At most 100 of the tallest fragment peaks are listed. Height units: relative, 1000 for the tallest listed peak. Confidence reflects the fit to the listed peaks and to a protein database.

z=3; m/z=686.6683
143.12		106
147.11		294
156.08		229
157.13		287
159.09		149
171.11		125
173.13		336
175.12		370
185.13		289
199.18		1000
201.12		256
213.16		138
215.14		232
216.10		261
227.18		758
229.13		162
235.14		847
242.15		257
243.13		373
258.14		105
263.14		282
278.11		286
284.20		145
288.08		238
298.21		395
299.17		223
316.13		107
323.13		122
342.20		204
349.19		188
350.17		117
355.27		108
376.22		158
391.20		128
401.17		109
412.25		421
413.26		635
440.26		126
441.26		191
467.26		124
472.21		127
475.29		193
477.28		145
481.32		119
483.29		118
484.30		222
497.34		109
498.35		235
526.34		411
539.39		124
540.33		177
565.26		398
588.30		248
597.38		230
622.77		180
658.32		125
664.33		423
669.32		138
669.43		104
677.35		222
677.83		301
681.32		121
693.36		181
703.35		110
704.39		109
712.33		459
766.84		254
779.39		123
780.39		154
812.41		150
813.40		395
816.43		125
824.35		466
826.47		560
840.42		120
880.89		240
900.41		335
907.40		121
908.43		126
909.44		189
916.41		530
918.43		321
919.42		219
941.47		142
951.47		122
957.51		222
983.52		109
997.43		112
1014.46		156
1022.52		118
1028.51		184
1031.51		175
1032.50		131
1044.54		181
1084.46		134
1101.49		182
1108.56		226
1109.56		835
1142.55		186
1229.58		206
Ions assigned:
- y1, 147.11
- y4, 477.28
- y6, 693.36
- y7, 840.42
- y8, 941.47
- y9, 1028.51
- y10, 1142.55
- y11, 1229.58
- y14 2+, 766.84
- y15 2+, 824.35
- y16 2+, 880.89
- y17 2+, 916.41
- b2, 227.18
- b3, 298.21
- y17-H2O 2+, 907.40
- a2, 199.18
- int(DGD), 288.08
- int(LDGD), 401.17
Call: ILALDGDMSNSTFSEAMKK [very high]
Formula: C87H144N22O31S2
Error: +1.0 ppm
Bonds covered: 12 of 18
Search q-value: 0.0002
From protein: transketolase (PSYICH_LOCUS14143, A0A9P0DD90)
Organism: Psylliodes chrysocephalus
Residues whose order the peaks leave open: G6-M8, S14-E15, A16-K18

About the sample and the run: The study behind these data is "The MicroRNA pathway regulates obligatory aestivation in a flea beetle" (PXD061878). The sample was taken from Psylliodes chrysocephalus. Sample details: material: whole body, adult females (pool of 4). Peptides were produced with trypsin as the protease. Spectra from Q Exactive, fragmentation method HCD.